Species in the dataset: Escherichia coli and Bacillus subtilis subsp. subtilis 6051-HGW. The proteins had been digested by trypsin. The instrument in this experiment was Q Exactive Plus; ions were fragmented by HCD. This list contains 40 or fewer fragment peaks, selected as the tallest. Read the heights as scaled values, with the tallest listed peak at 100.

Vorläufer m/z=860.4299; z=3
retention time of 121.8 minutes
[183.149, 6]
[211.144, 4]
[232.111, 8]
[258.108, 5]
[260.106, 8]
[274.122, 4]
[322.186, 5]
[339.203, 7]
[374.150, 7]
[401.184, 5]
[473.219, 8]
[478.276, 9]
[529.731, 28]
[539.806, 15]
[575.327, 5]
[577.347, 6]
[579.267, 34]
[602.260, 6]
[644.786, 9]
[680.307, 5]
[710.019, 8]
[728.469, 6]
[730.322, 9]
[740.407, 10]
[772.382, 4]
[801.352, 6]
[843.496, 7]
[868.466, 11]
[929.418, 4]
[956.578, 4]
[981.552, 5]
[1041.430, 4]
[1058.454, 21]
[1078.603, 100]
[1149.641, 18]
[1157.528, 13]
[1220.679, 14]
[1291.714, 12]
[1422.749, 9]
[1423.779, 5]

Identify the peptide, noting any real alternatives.
C(+57.02)VNVEQAQEVMAAAPLQYVGVFR
Confidence: firm

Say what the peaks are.
183.15 is internal PL-CO, 211.14 is internal PL, 232.11 is a2, 258.11 is internal EQ, 260.11 is b2, 274.12 is internal MAA, 322.19 is y2, 339.20 is internal PLQ, 374.15 is b3, 473.22 is b4, 478.28 is y4, 539.81 is y9++, 575.33 is y10++, 577.35 is y5, 602.26 is b5, 730.32 is b6, 740.41 is y6, 801.35 is b7, 868.47 is y7, 929.42 is b8, 981.55 is y8, 1041.43 is b9-NH3, 1058.45 is b9, 1078.60 is y9, 1149.64 is y10, 1157.53 is b10, 1220.68 is y11, 1291.71 is y12, 1422.75 is y13

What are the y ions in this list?
y2, y4, y5, y6, y7, y8, y9, y10, y11, y12 and y13.

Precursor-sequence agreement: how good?
Compared with the calculated m/z (860.4297), the error amounts to +0.3 ppm.

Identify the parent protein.
Tryptophan biosynthesis protein TrpCF (trpC, Q8X7B7, Escherichia coli), residues 291 to 313.

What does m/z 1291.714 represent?
The annotation at m/z 1291.714 is y12, which stands for the last 12 residues (AAAPLQYVGVFR), charge 1+.